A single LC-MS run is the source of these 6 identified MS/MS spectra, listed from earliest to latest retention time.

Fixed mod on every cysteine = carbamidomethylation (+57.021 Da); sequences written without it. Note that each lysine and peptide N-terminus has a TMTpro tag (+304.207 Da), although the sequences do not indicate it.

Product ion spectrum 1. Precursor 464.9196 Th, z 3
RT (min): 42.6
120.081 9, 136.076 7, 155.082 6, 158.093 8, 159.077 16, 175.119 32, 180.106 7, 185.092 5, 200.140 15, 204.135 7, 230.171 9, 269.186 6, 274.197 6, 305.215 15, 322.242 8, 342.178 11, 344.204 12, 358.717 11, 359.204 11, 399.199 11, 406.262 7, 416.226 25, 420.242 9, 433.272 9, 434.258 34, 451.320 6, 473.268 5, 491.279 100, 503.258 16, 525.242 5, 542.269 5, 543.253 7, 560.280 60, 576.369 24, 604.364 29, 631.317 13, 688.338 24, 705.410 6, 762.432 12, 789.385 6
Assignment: EGLTGAGSGPSR (high)
Precursor error: +2.9 ppm | Explained intensity: 81%
Labelled peaks:
  155.082 internal GP
  158.093 y1-NH3
  159.077 internal TG
  175.119 y1
  180.106 y3++
  185.092 internal PS
  305.215 intact tag
  342.178 y3-NH3
  359.204 y3
  399.199 y4-NH3
  406.262 a1
  416.226 y4
  434.258 b1
  473.268 b2-H2O
  491.279 b2
  503.258 y5
  542.269 y6-H2O
  543.253 y6-NH3
  560.280 y6
  576.369 a3
  604.364 b3
  631.317 y7
  688.338 y8
  705.410 b4
  762.432 b5
  789.385 y9

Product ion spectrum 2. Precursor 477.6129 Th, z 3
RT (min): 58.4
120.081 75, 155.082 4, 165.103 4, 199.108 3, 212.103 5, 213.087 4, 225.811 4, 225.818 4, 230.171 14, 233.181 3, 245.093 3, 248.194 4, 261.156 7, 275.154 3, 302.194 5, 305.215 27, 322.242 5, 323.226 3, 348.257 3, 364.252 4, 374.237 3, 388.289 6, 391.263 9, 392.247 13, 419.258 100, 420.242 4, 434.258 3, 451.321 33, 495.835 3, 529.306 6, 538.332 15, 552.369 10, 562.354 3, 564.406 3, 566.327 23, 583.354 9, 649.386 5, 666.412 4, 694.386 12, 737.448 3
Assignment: NFQANTK (high)
Precursor error: -0.4 ppm | Explained intensity: 70% | From protein: DnaJ homolog subfamily C member 8 (Dnajc8, Q642C0) | Species: Rattus norvegicus
Labelled peaks:
  120.081 immonium F
  305.215 intact tag
  391.263 a1
  419.258 b1
  451.321 y1
  538.332 a2
  552.369 y2
  566.327 b2
  649.386 y3-NH3
  666.412 y3
  694.386 b3
  737.448 y4

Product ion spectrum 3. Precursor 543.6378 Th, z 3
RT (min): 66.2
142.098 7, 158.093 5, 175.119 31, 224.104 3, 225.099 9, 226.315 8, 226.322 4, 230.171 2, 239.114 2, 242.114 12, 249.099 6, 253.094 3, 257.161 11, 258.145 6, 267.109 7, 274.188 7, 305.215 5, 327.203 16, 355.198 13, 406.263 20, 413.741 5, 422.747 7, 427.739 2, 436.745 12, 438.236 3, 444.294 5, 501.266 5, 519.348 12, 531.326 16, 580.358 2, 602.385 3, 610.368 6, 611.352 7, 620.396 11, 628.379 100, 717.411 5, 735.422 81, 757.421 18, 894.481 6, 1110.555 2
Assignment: TLTDHEPSGIVR (high)
Precursor error: +3.8 ppm | Explained intensity: 89% | From protein: Phospholipid phosphatase-related protein type 4 (Plppr4, Q7TMB7) | Species: Rattus norvegicus
Labelled peaks:
  158.093 y1-NH3
  175.119 y1
  224.104 internal PSG-H2O
  225.099 internal DH-CO
  239.114 internal HE-CO
  242.114 internal PSG
  249.099 internal HE-H2O
  253.094 internal DH
  257.161 y2-NH3
  258.145 internal SGI
  267.109 internal HE
  274.188 y2
  305.215 intact tag
  355.198 internal PSGI
  406.263 b1
  427.739 b5-H2O++
  436.745 b5++
  444.294 y4
  501.266 b6++
  519.348 b2
  531.326 y5
  602.385 b3-H2O
  610.368 y6-H2O
  611.352 y6-NH3
  620.396 b3
  628.379 y6
  717.411 b4-H2O
  735.422 b4
  757.421 y7
  894.481 y8
  1110.555 y10

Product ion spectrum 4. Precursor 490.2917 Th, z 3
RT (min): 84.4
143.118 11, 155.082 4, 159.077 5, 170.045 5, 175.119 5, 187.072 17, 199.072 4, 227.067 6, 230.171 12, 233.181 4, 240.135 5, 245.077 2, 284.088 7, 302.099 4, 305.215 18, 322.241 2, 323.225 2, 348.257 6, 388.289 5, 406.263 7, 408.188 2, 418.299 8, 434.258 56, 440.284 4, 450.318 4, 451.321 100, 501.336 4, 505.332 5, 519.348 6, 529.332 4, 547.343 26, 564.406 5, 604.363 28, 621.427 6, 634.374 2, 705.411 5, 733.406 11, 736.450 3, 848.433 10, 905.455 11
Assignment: ELGEDGLK (high)
Precursor error: +7.0 ppm | Explained intensity: 78% | From protein: Aldehyde dehydrogenase X, mitochondrial (Aldh1b1, Q66HF8) | Species: Rattus norvegicus
Labelled peaks:
  159.077 internal GE-CO
  187.072 internal GE
  227.067 internal ED-H2O
  245.077 internal ED
  284.088 internal GED-H2O
  302.099 internal GED
  305.215 intact tag
  406.263 a1
  434.258 b1
  451.321 y1
  519.348 a2
  529.332 b2-H2O
  547.343 b2
  564.406 y2
  604.363 b3
  621.427 y3
  705.411 a4
  733.406 b4
  736.450 y4
  848.433 b5
  905.455 b6

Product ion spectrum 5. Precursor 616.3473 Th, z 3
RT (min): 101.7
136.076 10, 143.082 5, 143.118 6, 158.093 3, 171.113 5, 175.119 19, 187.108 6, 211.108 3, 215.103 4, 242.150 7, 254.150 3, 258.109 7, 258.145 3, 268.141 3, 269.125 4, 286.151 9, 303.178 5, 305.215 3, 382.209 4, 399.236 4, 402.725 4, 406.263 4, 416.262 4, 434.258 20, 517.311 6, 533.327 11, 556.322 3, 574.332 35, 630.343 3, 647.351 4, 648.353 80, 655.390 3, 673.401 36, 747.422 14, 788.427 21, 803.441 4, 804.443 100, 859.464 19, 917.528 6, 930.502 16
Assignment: EVDVGLAADVGTLQR (high)
Precursor error: +4.3 ppm | Explained intensity: 92% | From protein: Delta(3,5)-Delta(2,4)-dienoyl-CoA isomerase, mitochondrial (Ech1, Q62651) | Species: Rattus norvegicus
Labelled peaks:
  143.082 internal AA
  143.118 internal GL-CO
  158.093 y1-NH3
  171.113 internal GL
  175.119 y1
  187.108 internal VD-CO
  215.103 internal VD
  242.150 internal LQ
  258.109 internal AAD
  258.145 internal VGT
  286.151 y2-NH3
  303.178 y2
  305.215 intact tag
  399.236 y3-NH3
  406.263 a1
  416.262 y3
  434.258 b1
  517.311 y4
  533.327 b2
  556.322 y5-H2O
  574.332 y5
  630.343 b3-H2O
  648.353 b3
  655.390 y6-H2O
  673.401 y6
  747.422 b4
  788.427 y7
  804.443 b5
  859.464 y8
  917.528 b6
  930.502 y9

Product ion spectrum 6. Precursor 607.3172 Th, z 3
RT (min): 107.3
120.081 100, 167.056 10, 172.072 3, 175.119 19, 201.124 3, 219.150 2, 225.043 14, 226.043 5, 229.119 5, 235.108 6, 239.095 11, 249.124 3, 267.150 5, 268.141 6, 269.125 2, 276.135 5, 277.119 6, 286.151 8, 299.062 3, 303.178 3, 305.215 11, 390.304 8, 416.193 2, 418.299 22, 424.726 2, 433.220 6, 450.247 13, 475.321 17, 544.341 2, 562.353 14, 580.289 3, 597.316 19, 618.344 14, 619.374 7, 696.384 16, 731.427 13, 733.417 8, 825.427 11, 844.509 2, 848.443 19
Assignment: LGSGNDFEVFFQR (high)
Precursor error: +4.0 ppm | Explained intensity: 77% | From protein: Glutamate carboxypeptidase 2 (Folh1, P70627) | Species: Rattus norvegicus
Labelled peaks:
  120.081 immonium F
  172.072 internal GN
  175.119 y1
  201.124 internal EV-CO
  229.119 internal EV
  249.124 internal FE-CO
  276.135 internal FQ
  277.119 internal FE
  286.151 y2-NH3
  303.178 y2
  305.215 intact tag
  390.304 a1
  418.299 b1
  433.220 y3-NH3
  450.247 y3
  475.321 b2
  544.341 b3-H2O
  562.353 b3
  580.289 y4-NH3
  597.316 y4
  619.374 b4
  696.384 y5
  733.417 b5
  825.427 y6
  848.443 b6

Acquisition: Sample: Rattus norvegicus. Experimental condition: material: whole brain. Digestion: trypsin. Acquisition: HCD on Orbitrap Fusion.